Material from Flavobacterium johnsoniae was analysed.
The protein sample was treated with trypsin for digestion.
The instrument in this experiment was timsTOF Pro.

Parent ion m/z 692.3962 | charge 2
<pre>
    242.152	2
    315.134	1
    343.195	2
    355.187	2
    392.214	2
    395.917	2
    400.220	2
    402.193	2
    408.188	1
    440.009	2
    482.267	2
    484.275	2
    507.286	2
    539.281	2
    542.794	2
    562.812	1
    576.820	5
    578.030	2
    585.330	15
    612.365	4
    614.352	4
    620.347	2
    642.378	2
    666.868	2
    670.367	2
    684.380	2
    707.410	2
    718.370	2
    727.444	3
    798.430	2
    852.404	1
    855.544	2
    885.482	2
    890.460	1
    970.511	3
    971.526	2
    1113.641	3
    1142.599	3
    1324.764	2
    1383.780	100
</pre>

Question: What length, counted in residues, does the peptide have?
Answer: 12 residues.

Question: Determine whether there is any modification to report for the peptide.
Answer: No modification to report.

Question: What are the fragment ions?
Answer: 614.352 y5+, 727.444 y6+ +I, 855.544 y7+ +K, 585.330 y10++ +QGE, 343.195 b3+ +TLQ, 400.220 b4+ +G, 484.275 y8-NH3++, 576.820 y10-NH3++, 1383.780 precursor+

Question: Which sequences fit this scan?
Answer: TLQGEKIEIQPK (0.99)

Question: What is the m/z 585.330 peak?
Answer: You are looking at y10++ at m/z 585.330, which corresponds to the last 10 residues (QGEKIEIQPK), charge 2+.

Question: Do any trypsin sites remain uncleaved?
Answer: The peptide has 1, after K6.